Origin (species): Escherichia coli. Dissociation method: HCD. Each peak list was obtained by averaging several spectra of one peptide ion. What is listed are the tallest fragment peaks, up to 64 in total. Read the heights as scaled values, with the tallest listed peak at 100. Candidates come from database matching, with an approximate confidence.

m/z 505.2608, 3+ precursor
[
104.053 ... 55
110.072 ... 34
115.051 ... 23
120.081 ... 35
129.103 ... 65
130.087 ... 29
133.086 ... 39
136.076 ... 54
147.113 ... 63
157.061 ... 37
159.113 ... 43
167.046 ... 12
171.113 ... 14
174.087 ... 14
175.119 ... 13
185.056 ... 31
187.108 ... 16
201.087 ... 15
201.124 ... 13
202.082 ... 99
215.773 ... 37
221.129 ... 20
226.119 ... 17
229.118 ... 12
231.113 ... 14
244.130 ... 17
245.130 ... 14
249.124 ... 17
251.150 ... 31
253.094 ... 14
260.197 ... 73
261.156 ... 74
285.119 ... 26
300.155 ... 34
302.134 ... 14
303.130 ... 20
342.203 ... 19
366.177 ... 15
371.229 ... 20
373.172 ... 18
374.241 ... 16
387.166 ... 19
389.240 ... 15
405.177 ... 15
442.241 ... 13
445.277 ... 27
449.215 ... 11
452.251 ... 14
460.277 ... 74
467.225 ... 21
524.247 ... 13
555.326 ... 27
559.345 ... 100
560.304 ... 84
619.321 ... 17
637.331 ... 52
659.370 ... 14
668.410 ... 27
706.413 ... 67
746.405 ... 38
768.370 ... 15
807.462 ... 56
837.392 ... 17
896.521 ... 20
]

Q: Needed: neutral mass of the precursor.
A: 1512.761 Da, calculated as (m/z − 1.00728) × 3.

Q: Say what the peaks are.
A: y1 +K (147.113); y2 +N (261.156); y3 +I (374.241); y4 +A (445.277); y5 +D (560.304); y6 +V (659.370); y7 +S (746.405); b2 +LH (251.150); b3 +D (366.177); b4 +T (467.225); b6 +LG (637.331); b7 +M (768.370); y1-H2O (129.103); y1-NH3 (130.087); y2-NH3 (244.130); b4-H2O (449.215); b6-H2O (619.321); b8-H2O (837.392); internal DAI (300.155); internal SVD (302.134); internal SVDA (373.172); Imm-M (104.053); Imm-H (110.072)

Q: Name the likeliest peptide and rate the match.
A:
1. LHDTLGMSVDAINK 0.99

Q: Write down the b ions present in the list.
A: b2, b3, b4, b6 and b7.

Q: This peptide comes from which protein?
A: Acetate kinase (ackA, P0A6A3), residues 255 to 268.

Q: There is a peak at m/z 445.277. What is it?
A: m/z 445.277 corresponds to y4, i.e. the last 4 residues (AINK), charge 1+.